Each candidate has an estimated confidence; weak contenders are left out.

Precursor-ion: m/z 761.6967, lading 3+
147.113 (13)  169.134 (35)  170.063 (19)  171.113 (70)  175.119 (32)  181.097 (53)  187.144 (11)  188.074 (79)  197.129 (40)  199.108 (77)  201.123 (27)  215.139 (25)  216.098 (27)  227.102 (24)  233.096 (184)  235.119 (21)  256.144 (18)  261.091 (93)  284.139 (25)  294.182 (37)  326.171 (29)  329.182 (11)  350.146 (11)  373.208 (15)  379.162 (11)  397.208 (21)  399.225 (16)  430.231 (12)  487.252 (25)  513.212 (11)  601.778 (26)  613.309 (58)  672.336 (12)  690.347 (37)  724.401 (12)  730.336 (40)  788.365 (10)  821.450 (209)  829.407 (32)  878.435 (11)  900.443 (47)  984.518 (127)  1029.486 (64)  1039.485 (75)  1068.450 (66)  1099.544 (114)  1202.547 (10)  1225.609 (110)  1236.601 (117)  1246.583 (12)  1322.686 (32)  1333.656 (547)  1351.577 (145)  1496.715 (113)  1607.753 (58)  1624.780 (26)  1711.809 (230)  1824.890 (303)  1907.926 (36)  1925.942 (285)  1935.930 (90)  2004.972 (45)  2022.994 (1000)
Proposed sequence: MEPTLSQYPHDYPYSLVSR - secure
Chemical formula: C103H151N25O32S
Calculated mass: 2282.0678 Da
Share of listed intensity explained: 78%
Bonds covered: 13 of 18
Organism: Mus musculus
Precursor neutral mass: 2282.068 Da
Ion assignments: 171.113 is int PT-CO, 175.119 is y1, 181.097 is int PT-H2O, 187.144 is int TL-CO, 197.129 is int TL-H2O, 199.108 is int PT, 201.123 is int LS, 215.139 is int TL, 216.098 is int SQ, 227.102 is int EP, 233.096 is a2, 235.119 is int PH, 261.091 is b2, 329.182 is int LSQ, 350.146 is int PHD, 379.162 is int SQY, 399.225 is int PTLS, 430.231 is int TLSQ, 513.212 is int YPHD, 690.347 is int PTLSQY, 724.401 is y6, 821.450 is y7, 984.518 is y8, 1099.544 is y9, 1236.601 is y10, 1333.656 is y11, 1496.715 is y12, 1607.753 is y13-NH3, 1624.780 is y13, 1711.809 is y14, 1824.890 is y15, 1907.926 is y16-H2O, 1925.942 is y16, 2004.972 is y17-H2O, 2022.994 is y17

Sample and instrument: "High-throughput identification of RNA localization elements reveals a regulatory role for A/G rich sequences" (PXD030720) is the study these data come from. The sample is from Mus musculus. Conditions of this sample: material: RNA pull-down eluate from differentiated neuronal cell lysate; extract: desthiobiotinylated RNA affinity purification. Digestion enzyme: trypsin. Measured on Q Exactive HF. These are deconvoluted peaks, so an ion of higher charge, the precursor included, can appear at its 1+ m/z.